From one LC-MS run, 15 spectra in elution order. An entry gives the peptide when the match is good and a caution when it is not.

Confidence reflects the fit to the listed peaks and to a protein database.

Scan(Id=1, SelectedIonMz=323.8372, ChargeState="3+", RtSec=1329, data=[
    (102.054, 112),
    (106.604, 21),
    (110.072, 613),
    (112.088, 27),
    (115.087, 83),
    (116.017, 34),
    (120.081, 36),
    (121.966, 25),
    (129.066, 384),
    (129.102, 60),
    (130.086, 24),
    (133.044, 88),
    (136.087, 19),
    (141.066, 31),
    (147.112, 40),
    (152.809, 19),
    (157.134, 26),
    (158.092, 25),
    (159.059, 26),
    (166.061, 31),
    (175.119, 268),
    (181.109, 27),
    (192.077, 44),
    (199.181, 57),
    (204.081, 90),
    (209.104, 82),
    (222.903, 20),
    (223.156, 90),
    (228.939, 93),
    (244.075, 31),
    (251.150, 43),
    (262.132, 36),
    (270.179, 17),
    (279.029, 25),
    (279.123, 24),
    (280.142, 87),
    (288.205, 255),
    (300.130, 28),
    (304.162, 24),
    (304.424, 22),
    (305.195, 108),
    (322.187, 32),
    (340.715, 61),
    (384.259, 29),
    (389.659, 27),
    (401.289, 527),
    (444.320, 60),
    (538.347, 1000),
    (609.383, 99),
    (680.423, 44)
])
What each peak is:
a1+	102.054
immonium H	110.072
immonium R-NH3	112.088
immonium C(cam)	133.044
y1-NH3+	158.092
y1+	175.119
int(AH-CO)	181.109
int(AH)	209.104
int(HI-CO)	223.156
int(HI)	251.150
int(AAH)	280.142
y2+	288.205
y5++	305.195
int(AHI)	322.187
y6++	340.715
y3-NH3+	384.259
y3+	401.289
y4+	538.347
y5+	609.383
y6+	680.423
Ranking:
* EC(cam)AAHIIR: almost certain, 99%
Error: +3.7 ppm
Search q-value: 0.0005
From protein: M18 family aminopeptidase (HMPREF9195_00291, A0AA87NTB6)

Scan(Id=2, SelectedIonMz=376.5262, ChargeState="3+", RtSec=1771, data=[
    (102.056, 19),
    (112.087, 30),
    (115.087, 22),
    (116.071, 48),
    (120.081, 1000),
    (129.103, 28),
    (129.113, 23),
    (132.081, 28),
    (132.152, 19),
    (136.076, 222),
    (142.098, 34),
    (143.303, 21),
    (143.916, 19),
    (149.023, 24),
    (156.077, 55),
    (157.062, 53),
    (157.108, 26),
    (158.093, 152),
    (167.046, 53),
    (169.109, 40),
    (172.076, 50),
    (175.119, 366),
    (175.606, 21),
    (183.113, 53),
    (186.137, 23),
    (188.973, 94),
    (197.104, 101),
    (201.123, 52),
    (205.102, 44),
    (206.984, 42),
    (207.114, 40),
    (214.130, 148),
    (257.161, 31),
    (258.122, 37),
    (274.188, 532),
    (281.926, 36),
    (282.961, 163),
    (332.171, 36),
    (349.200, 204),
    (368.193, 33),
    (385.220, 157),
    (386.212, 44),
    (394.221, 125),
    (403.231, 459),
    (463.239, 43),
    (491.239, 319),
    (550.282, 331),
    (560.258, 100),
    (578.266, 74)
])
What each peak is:
immonium E	102.056
immonium R-NH3	112.087
immonium F	120.081
a1+	129.113
immonium Y	136.076
y1-H2O+	157.108
y1-NH3+	158.093
y1+	175.119
a2+	186.137
b2-NH3+	197.104
b2+	214.130
y2-NH3+	257.161
y2+	274.188
a3+	349.200
y3-H2O+	385.220
y3+	403.231
a4+	463.239
b4+	491.239
b5-H2O+	560.258
b5+	578.266
Ranking:
* RGYNSFEVR: almost certain, 99%
Error: +4.3 ppm
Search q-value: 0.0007
From protein: Flagellar filament outer layer protein FlaA (HMPREF9195_00015, A0AA87NS52)

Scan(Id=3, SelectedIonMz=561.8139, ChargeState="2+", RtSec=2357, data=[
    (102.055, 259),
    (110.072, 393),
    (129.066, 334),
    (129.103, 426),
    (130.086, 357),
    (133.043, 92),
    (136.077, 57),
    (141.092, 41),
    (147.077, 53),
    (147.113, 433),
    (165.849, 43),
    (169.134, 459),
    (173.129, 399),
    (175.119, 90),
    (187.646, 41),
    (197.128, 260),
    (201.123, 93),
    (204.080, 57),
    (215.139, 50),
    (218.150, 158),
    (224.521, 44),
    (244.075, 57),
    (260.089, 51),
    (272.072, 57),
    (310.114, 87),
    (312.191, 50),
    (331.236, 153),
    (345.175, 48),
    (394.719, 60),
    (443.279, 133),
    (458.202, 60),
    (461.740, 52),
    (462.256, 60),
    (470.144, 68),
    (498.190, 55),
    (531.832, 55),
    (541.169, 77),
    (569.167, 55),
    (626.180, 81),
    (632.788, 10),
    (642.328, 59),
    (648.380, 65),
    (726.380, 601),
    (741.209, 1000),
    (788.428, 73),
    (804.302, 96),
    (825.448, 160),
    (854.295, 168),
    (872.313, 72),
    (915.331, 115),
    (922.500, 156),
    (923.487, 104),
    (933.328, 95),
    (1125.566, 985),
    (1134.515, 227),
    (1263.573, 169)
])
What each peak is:
immonium Y	136.077
a2+	173.129
y1+	175.119
b2+	201.123
y6+	726.380
y7+	825.448
y8+	922.500
Ranking:
* SIPVYSSTIR: highly likely, 90%
Error: +4.6 ppm
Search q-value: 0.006
From protein: DegT/DnrJ/EryC1/StrS aminotransferase (HMPREF9195_01883, A0AA87NLL1)
Looks chimeric with: EC(cam)C(cam)HGDLLEC(cam)ADDRADLAK/4 at m/z 562.74, with y1+ 147.113, y2+ 218.150, y3+ 331.236, y7+ 788.428, y10+ 1134.515, y11+ 1263.573

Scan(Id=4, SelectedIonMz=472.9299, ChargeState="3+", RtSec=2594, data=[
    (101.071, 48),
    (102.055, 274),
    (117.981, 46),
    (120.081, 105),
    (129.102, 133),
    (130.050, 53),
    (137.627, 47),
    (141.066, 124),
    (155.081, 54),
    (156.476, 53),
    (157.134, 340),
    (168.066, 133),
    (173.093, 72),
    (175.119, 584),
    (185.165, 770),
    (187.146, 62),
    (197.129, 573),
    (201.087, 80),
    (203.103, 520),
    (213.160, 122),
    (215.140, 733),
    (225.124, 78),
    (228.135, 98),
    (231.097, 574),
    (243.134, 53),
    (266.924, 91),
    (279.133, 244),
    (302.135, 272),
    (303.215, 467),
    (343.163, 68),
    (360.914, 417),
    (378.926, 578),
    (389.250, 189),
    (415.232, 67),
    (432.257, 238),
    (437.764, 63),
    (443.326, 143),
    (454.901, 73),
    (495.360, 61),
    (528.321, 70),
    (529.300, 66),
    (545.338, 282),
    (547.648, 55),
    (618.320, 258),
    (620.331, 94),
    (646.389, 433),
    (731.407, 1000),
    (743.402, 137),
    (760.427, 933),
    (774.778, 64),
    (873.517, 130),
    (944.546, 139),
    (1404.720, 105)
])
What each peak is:
a1+	102.055
y1+	175.119
a2+	215.140
b2-H2O+	225.124
b2+	243.134
int(TEA)	302.135
y2+	303.215
y3-NH3+	415.232
y3+	432.257
y4+	545.338
y5+	646.389
y6-NH3+	743.402
y6+	760.427
y7+	873.517
y8+	944.546
Ranking:
* ELTEALNTLEKR: almost certain, 99%
Error: +4.1 ppm
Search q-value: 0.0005
From protein: Phosphoenolpyruvate carboxykinase [GTP] (pckG, A0AA87NJW4)

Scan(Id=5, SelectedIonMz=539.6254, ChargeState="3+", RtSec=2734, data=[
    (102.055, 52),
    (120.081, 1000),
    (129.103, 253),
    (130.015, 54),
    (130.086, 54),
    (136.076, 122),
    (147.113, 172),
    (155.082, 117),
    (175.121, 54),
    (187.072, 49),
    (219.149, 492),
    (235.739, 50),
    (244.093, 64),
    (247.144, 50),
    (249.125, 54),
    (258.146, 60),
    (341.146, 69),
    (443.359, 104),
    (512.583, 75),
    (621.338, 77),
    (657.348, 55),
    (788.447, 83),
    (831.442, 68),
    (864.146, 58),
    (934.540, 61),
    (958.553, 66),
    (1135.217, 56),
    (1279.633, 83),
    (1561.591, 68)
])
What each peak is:
immonium E	102.055
immonium F	120.081
y1-H2O+	129.103
y1-NH3+	130.086
y1+	147.113
int(PG)	155.082
int(GE)	187.072
a2+	219.149
int(GEG)	244.093
b2+	247.144
y2-H2O+	258.146
int(PGEG)	341.146
y12++	621.338
y7+	788.447
y9+	958.553
Ranking:
* VFEPGEGIVKGDIEK: highly likely, 90%
Error: +5.3 ppm
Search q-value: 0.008
From protein: UPF0597 protein HMPREF9195_02031 (HMPREF9195_02031, A0AA87TFR5)

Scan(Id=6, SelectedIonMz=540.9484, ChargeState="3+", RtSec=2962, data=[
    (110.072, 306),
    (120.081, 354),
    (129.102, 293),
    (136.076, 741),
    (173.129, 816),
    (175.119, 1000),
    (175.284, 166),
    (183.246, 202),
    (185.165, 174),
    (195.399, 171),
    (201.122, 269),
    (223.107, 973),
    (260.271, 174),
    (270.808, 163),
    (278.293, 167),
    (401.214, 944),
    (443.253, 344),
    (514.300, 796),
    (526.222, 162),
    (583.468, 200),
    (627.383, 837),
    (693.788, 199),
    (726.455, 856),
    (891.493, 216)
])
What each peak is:
immonium Y	136.076
y1+	175.119
a2+	223.107
y3+	401.214
y4+	514.300
y5+	627.383
y6+	726.455
Ranking:
* SYTANDSGVVLLPER: highly likely, 90%
Error: +4.8 ppm
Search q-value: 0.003
From protein: Periplasmic binding protein domain-containing protein (HMPREF9195_00529, A0AA87NTS4)

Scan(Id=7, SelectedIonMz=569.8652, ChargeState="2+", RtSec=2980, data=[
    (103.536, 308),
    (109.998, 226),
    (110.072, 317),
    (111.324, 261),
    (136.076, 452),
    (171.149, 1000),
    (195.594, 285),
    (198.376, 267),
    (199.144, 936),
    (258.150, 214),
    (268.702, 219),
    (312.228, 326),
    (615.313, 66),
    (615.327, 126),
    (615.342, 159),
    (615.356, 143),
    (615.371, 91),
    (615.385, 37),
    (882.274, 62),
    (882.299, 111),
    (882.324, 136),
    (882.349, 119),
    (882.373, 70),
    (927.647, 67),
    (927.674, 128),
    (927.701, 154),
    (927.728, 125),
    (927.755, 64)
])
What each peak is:
a2+	171.149
b2+	199.144
b3+	312.228
y7+	615.342
Ranking:
* VVLLVGPTGVGK: highly likely, 90%
Error: +3.2 ppm
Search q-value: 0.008
From protein: Flagellar biosynthesis protein FlhF (HMPREF9195_01576, A0AA87TEK9)

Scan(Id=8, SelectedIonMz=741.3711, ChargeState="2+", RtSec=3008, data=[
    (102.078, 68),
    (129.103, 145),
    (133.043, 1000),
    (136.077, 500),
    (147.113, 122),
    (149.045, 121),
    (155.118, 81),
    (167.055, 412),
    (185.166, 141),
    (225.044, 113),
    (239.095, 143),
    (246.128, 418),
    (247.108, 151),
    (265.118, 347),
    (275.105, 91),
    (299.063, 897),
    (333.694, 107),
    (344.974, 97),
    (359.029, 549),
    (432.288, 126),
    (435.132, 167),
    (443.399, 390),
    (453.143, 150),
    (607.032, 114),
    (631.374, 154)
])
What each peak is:
y1-H2O+	129.103
immonium C(cam)	133.043
immonium Y	136.077
y1+	147.113
a2+	265.118
b2-H2O+	275.105
y4+	432.288
b3-H2O+	435.132
b3+	453.143
y6+	631.374
Ranking:
* EYC(cam)IDAVAQTAIK: highly likely, 90%
Error: +3.0 ppm
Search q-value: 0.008
From protein: D-isomer specific 2-hydroxyacid dehydrogenase NAD-binding domain-containing protein (HMPREF9195_01354, A0AA87NUD9)

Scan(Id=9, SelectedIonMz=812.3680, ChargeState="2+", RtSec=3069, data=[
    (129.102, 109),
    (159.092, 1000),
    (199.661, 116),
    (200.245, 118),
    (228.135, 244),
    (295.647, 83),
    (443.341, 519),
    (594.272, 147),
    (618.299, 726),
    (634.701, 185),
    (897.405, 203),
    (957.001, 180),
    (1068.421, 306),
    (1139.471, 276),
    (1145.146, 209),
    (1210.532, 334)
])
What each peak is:
immonium W	159.092
b2+	228.135
y6+	618.299
y10+	1068.421
y11+	1139.471
y12+	1210.532
Ranking:
* LNWAAGDYDGTGPMR: highly likely, 90%
Error: +4.1 ppm
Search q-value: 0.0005
From protein: Uncharacterized protein (HMPREF9195_02279, A0AA87TE37)

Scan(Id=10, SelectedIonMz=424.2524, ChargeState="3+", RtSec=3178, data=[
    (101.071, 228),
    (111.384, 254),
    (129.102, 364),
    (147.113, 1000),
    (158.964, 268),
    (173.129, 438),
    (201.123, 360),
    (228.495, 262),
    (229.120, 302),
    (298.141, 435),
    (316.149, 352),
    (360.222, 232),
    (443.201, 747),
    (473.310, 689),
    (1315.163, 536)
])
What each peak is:
immonium Q	101.071
y1-H2O+	129.102
y1+	147.113
a2+	201.123
b2+	229.120
b3-H2O+	298.141
b3+	316.149
y3+	360.222
y4+	473.310
Ranking:
* LDSLQAAVLNVK: highly likely, 90%
Error: +4.8 ppm
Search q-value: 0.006
From protein: Pleiotropic regulatory protein (HMPREF9195_00283, A0AA87NSC9)

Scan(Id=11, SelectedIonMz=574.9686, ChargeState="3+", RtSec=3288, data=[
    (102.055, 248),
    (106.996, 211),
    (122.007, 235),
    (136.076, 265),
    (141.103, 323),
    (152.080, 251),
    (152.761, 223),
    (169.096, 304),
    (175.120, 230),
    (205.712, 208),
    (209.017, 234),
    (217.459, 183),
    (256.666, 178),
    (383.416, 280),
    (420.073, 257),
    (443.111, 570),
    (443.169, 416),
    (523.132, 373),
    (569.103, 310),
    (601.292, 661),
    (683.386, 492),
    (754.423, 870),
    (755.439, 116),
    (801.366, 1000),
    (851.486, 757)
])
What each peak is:
immonium E	102.055
int(AP-CO)	141.103
int(AP)	169.096
y1+	175.120
b5+	601.292
y5+	683.386
y6+	754.423
b7+	801.366
y7+	851.486
Ranking:
* LRDTDAEAPAFFTLR: highly likely, 90%
Error: +6.0 ppm
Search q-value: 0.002
From protein: Tetratricopeptide repeat protein (HMPREF9195_01420, A0AA87TEQ9)

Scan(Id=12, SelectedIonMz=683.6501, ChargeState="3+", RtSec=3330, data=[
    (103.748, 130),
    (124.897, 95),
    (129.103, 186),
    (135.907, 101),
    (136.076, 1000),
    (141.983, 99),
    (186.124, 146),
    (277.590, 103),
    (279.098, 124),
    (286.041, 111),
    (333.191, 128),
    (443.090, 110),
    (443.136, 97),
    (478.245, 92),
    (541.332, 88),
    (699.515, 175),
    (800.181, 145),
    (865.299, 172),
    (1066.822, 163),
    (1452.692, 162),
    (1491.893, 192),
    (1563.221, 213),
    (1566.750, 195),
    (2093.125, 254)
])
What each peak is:
y1-H2O+	129.103
immonium Y	136.076
b2+	186.124
y2+	333.191
b5+	541.332
Ranking:
* GKIEISC(cam)YDDYDLSGWK: about even, 60%
* other: about even, 40%

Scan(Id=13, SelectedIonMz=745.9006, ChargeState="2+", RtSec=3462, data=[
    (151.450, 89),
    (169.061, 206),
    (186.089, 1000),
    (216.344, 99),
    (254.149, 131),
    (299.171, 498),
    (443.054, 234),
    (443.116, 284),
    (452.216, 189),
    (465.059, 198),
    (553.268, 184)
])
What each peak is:
b2-NH3+	169.061
b2+	186.089
b3+	299.171
y4+	452.216
y5+	553.268
Ranking:
* ANIIEGLNITSSMK: highly likely, 90%
Error: +3.8 ppm
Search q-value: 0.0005
From protein: Xaa-Pro aminopeptidase (HMPREF9195_01675, A0AA87NM14)

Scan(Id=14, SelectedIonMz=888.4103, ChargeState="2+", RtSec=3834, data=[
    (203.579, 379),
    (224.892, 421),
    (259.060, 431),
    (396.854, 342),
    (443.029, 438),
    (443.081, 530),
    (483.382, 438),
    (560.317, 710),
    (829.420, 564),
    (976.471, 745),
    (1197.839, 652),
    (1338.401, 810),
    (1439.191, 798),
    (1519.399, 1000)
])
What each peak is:
y6+	560.317
y9+	829.420
y10+	976.471
Ranking:
* MTDTFGFFPGDGTGVAR: about even, 60%
* other: about even, 40%

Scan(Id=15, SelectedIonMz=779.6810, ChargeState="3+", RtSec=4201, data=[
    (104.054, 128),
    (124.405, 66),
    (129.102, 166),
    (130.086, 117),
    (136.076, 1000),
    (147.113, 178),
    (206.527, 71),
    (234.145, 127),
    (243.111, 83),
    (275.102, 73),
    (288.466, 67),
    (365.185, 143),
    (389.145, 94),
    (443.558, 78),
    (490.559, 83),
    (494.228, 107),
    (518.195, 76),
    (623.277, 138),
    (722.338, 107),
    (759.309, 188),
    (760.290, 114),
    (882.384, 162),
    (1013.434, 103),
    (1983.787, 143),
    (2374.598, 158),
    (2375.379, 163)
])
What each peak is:
immonium M	104.054
y1-H2O+	129.102
y1-NH3+	130.086
immonium Y	136.076
y1+	147.113
y2+	234.145
int(GGQ)	243.111
b2-NH3+	275.102
y3+	365.185
b4-NH3+	389.145
y4+	494.228
int(C(cam)VEE)	518.195
y6+	722.338
b8-H2O+	759.309
b8-NH3+	760.290
Ranking:
* QYGGQGADVLTYAMC(cam)VEEMSK: highly likely, 90%
Error: +3.8 ppm
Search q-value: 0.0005
From protein: Cyclohex-1-ene-1-carbonyl-CoA dehydrogenase (HMPREF9195_00088, A0AA87THK4)

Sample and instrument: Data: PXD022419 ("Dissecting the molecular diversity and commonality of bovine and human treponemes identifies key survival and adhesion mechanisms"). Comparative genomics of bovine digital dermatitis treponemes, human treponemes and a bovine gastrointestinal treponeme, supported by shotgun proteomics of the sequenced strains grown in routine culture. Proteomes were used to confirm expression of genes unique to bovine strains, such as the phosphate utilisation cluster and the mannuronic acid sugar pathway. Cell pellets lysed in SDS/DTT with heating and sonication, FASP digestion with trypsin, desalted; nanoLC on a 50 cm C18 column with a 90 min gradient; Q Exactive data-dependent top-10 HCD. The sample: material: cell pellet. For digestion, trypsin was used. The experiment used Q Exactive as its mass spectrometer.